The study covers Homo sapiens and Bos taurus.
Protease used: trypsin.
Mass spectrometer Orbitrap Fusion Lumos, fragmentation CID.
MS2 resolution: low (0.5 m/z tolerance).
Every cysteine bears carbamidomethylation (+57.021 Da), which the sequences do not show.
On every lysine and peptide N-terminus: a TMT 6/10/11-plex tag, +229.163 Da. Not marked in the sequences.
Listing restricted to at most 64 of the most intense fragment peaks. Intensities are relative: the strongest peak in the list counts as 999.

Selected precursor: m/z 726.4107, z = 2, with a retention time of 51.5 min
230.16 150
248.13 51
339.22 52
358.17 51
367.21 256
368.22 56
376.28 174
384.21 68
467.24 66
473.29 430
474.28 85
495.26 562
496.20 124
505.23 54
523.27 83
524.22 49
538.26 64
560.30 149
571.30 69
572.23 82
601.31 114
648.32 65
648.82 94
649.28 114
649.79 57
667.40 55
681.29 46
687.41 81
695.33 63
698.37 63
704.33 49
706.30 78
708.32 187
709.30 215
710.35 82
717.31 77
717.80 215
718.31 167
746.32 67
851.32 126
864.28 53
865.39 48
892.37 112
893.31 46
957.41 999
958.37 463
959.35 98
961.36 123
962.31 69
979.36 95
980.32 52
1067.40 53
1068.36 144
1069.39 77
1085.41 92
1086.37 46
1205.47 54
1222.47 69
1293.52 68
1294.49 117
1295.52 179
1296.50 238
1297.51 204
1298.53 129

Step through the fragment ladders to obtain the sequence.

The precursor at m/z 726.4107 with charge 2+ has a neutral mass of 1450.807 Da.

y-ion series, C-terminus onward, starting at 19.018 (water plus a proton):
y1 376.28: +357.26 = K(+229.16)
y2 473.29: +97.01 = P
y3 560.30: +87.01 = S
y4 746.32: +186.02 = W
y6 957.41: +211.09 = perhaps N + P (order unknown)
From: last y ion; to: whole peptide (MH+); difference: 494.40 = perhaps H + Q, after taking off the terminal +229.16 (order unknown)

Series: b; read from: N-terminus; start: a proton (1.007):
b1 367.21: +366.20 = H with the terminal +229.16
b2 495.26: +128.05 = Q
b4 706.30: +211.04 = perhaps N + P (order unknown)
b5 892.37: +186.07 = W
b6 979.36: +86.99 = S
Between the last b ion and the whole peptide (MH+ - H2O): 454.44 = perhaps K(+229.16) + P (order unknown)

Partial sequence: HQ[211.04 Da]WSPK.

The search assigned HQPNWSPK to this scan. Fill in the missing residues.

211.04 Da is PN, whose residues add up to 211.096.
Peptide mass: 1450.809 Da (calculated).

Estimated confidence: firm, 99%
Assigned peaks:
  339.22 a1
  358.17 y1-H2O
  367.21 b1
  368.22 b1 iso1
  376.28 y1
  467.24 a2
  473.29 y2
  474.28 y2 iso1
  495.26 b2
  496.20 b2 iso1
  560.30 y3
  706.30 b4
  717.31 parent-H2O 2+
  746.32 y4
  892.37 b5
  893.31 b5 iso1
  957.41 y6
  958.37 y6 iso1
  961.36 b6-H2O
  962.31 b6-H2O iso1
  979.36 b6
  980.32 b6 iso1